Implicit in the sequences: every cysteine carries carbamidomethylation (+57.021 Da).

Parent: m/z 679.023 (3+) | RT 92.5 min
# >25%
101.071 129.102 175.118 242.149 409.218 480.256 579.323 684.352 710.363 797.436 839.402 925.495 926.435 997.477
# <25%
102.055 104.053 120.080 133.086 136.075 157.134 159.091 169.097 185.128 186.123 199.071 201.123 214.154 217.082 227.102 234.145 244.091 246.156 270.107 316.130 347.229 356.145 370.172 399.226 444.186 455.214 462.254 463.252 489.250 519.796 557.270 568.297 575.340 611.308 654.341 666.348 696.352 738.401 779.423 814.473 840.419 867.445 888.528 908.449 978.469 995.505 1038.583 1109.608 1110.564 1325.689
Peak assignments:
y1 +R: 175.12
y2 +A: 246.16
y3 +Y: 409.22
y4 +A: 480.26
y5 +V: 579.32
y6 +M: 710.36
y7 +E: 839.40
y8 +S: 926.44
y9 +A: 997.48
y10 +I: 1110.56
b6: 684.35
b7 +I: 797.44
b7^2+: 399.23
b8 +Q: 925.50
b8^2+: 463.25
b9 +I: 1038.58
b9^2+: 519.80
b10 +A: 1109.61
b12 +SE: 1325.69
y8-NH3^2+: 455.21
b6-H2O: 666.35
b7-H2O: 779.42
b12-H2O^2+: 654.34
internal IA-CO: 157.13
internal IA: 185.13
internal SE-H2O: 199.07
internal IQ-CO: 214.15
internal SE: 217.08
internal PE: 227.10
internal IQ: 242.15
internal PEE: 356.15
internal PEEVI: 568.30
internal PEEVIQ: 696.35
imm. Q: 101.07
imm. E: 102.06
imm. M: 104.05
imm. Y: 136.08
Plausible peptides:
1. KTPEEVIQIASEMVAYAR (0.99)
Modified residues: none; Intensity explained: 76%; Bond coverage: 12 of 17; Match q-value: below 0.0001; Observed mass: 2034.047 Da; Residues whose order the peaks leave open: K1-V6

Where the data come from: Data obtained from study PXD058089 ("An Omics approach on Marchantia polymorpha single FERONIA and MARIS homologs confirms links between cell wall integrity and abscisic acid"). organism=Marchantia polymorpha. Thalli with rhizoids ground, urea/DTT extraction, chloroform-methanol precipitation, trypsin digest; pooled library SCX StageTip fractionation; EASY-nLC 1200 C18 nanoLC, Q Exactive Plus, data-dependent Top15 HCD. Enzymatic digestion was performed using trypsin. Spectra were recorded on Q Exactive Plus using HCD fragmentation.